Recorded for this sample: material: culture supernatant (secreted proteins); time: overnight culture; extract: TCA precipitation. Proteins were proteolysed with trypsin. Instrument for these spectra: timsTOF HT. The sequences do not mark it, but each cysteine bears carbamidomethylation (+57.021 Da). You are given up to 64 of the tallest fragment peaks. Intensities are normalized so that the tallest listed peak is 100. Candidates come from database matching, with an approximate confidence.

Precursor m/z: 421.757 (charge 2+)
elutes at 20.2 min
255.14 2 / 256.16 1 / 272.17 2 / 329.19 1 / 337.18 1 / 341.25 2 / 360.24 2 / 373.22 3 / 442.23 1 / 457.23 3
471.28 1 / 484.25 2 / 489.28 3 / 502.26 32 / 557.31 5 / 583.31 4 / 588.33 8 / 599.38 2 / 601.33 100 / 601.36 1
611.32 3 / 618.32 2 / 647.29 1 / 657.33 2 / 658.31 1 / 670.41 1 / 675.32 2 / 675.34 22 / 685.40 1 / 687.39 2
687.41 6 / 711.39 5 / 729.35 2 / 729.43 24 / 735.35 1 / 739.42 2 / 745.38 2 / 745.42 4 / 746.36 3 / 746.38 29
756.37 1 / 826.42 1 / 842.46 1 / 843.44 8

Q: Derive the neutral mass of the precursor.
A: The neutral mass is 841.499 Da, from (m/z − 1.00728) × 2.

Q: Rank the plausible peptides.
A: LKVETPR
Posterior probability: 99%
Runners-up: none found

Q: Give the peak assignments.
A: 272.17 y2, 373.22 y3, 502.26 y4, 601.33 y5, 729.43 y6, 341.25 b3, 255.14 y2-NH3, 484.25 y4-H2O

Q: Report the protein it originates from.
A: TlpA family protein disulfide reductase (D1632_04710, A0A3M7LEG8), residues 238 to 244; it is shared, with other genes numbering 1.

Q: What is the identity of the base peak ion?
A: Peak at m/z 601.33, assigned y5: the last 5 residues (VETPR), charge 1+.